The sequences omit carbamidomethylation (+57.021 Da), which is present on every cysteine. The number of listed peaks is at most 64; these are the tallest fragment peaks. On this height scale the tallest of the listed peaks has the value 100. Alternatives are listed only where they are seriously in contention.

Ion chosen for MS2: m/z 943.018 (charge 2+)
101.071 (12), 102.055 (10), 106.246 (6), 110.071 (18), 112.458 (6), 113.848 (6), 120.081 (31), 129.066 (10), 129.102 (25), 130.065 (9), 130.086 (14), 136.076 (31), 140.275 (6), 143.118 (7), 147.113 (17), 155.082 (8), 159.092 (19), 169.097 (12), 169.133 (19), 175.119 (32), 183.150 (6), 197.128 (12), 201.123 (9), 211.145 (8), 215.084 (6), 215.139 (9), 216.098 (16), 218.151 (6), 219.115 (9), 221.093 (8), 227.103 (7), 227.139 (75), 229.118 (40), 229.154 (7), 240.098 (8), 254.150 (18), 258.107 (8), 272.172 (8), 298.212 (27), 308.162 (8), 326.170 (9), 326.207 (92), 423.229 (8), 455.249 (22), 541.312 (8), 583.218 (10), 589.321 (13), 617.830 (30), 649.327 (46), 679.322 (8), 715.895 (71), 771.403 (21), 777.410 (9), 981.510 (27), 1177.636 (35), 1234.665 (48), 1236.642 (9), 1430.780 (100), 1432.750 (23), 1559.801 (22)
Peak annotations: 175.12 y1, 423.23 y3, 649.33 y5, 981.51 y8, 1177.64 y10, 589.32 y10^2, 1234.67 y11, 617.83 y11^2, 1430.78 y13, 715.90 y13^2, 1559.80 y14, 227.14 b2, 326.21 b3, 455.25 b4, 771.40 y14-H2O^2, 298.21 a3, 155.08 internal-GP, 169.13 internal-PV-CO, 197.13 internal-PV, 201.12 internal-VE-CO, 227.10 internal-EP, 229.12 internal-VE, 254.15 internal-PVG, 308.16 internal-VEP-H2O, 326.17 internal-VEP, 102.06 imm(E), 120.08 imm(F)
Peptide call: [Formyl]-VVVEPVGPVGFKPETFR, probability 85%
Modified residues: formylation on the N-terminus | Monoisotopic mass: 1884.0145 Da | Cleavages seen: 9 of 16 | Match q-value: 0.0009 | Measured neutral mass: 1884.021 Da | Order taken from the database: V1-V2, P5-V6, P8-V9, G10-K12, P13-E14, T15-F16

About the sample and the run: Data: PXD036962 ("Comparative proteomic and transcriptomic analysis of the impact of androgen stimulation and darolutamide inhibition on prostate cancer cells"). Source species: Homo sapiens. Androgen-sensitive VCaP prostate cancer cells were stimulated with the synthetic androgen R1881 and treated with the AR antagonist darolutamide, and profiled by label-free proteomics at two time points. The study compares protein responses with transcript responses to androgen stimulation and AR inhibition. The protein sample was treated with trypsin for digestion. The spectra come from Q Exactive Plus, and fragmentation was by HCD.